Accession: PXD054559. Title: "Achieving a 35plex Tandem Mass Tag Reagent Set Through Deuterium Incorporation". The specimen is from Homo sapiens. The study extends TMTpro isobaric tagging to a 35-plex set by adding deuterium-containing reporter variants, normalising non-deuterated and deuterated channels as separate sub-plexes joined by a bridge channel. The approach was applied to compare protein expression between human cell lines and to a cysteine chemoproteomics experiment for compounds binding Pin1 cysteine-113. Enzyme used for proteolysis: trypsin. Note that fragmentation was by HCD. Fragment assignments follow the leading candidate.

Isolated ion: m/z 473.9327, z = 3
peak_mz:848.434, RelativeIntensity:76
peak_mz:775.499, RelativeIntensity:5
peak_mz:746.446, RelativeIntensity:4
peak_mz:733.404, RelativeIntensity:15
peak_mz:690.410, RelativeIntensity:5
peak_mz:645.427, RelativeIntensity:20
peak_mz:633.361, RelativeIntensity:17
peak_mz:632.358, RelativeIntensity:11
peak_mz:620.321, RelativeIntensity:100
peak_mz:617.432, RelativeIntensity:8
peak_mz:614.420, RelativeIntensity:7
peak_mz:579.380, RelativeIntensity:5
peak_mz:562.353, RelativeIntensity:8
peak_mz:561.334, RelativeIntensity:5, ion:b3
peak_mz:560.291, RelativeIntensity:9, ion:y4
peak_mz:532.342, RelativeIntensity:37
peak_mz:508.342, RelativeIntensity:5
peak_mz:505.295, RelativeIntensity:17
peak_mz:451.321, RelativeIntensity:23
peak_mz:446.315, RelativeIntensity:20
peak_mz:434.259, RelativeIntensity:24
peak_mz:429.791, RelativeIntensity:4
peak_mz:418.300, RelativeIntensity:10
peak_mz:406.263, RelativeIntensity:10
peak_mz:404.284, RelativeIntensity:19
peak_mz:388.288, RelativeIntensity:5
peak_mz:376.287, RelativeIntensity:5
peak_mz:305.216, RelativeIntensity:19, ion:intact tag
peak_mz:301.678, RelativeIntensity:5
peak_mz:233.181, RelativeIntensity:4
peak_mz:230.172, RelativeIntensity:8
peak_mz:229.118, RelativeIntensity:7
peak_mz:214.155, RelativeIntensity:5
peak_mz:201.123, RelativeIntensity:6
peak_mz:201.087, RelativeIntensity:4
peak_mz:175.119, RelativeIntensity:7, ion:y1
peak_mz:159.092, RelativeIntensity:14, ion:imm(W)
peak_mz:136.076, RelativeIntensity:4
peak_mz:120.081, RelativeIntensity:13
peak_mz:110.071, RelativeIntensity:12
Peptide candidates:
* [TMTpro]-AGQWLWAQR	0.80
* [TMTpro]-AEIEELQQR	0.10
The fragments do not clearly separate these candidates.
Neutral mass: 1418.776 Da